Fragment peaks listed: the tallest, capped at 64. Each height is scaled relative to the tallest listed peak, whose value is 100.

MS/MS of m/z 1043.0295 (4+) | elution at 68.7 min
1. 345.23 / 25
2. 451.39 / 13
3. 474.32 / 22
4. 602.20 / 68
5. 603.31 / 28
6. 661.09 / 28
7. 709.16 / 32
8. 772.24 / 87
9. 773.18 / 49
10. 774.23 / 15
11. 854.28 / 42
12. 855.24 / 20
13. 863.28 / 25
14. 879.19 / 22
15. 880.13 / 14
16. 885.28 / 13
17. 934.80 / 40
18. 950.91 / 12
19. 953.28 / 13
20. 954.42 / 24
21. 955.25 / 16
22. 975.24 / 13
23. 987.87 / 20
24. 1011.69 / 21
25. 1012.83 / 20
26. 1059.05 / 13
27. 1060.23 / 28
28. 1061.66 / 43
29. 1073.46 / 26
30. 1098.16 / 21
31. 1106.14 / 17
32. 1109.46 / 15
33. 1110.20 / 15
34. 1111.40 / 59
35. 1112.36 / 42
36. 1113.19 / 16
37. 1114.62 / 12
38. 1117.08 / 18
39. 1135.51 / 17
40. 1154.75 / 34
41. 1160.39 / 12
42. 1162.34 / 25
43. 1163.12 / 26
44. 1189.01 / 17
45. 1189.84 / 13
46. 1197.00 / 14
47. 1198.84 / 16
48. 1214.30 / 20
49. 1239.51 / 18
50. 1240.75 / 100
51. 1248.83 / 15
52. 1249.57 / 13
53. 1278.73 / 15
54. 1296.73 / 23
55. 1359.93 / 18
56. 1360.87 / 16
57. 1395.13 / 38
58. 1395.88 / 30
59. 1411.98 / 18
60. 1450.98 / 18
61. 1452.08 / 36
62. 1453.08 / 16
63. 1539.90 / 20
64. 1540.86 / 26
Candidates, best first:
1. (itraq8)-LALEETGTEVK(itraq8)EDVVTAC(cam)YALM(diox)ELGIQEC(cam)TR	0.30
Observed mass: 4168.089 Da
Interpreted peaks: b3 = 602.20, b15²⁺ = 1111.40, b20²⁺ = 1395.13, b3 iso1 = 603.31, y18²⁺ = 1073.46, b16²⁺ = 1162.34, y7 = 863.28, y21²⁺ = 1411.98, b9 = 1248.83

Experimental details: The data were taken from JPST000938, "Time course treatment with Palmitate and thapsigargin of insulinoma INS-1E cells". Derived from Rattus rattus. Experimental condition: material: INS-1E insulinoma cells; strain: INS-1E. enzyme=trypsin. Mass spectrometer: LTQ Orbitrap Velos. Fragmentation method: CID. The fragment scans are low resolution (about ±0.5 m/z).